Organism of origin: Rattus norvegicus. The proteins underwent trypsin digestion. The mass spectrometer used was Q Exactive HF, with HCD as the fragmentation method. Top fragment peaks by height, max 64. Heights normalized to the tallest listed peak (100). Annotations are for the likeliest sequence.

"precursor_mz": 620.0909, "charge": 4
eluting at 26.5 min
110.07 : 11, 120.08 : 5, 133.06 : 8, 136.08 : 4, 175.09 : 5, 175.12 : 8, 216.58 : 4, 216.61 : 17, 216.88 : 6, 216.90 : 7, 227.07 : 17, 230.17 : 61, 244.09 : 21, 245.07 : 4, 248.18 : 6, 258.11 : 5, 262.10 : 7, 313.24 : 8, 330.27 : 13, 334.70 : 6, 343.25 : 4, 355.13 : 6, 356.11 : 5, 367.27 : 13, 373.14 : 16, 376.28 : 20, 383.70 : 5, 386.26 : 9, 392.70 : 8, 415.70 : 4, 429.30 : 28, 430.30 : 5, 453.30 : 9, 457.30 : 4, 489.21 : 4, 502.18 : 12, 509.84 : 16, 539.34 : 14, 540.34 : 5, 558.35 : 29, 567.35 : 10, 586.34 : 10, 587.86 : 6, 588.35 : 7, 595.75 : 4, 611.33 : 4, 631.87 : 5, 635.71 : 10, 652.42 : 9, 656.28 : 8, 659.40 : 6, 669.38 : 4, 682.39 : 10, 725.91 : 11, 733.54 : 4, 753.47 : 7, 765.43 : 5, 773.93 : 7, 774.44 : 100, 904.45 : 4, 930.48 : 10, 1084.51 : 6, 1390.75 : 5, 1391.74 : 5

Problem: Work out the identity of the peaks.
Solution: 227.07 is b2-H2O+ | 230.17 is tag ion | 244.09 is internal DQ | 245.07 is b2+ | 258.11 is internal QE | 355.13 is b3-H2O+ | 356.11 is b3-NH3+ | 367.27 is y2++ | 373.14 is b3+ | 376.28 is y1+ | 429.30 is internal AK[TMT6plex] | 453.30 is y4++ | 502.18 is b4+ | 509.84 is y5++ | 558.35 is y6-H2O++ | 567.35 is y6++ | 631.87 is y7++ | 635.71 is y11+++ | 659.40 is y12+++ | 682.39 is y8++ | 725.91 is y9++ | 733.54 is y2+ | 765.43 is y10-H2O++ | 774.44 is y10++ | 930.48 is b6+

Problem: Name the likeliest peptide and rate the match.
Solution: [Acetyl]-SDQEAK[TMT6plex]PSTEDLGDK[TMT6plex]K[TMT6plex]
Match confidence: 99%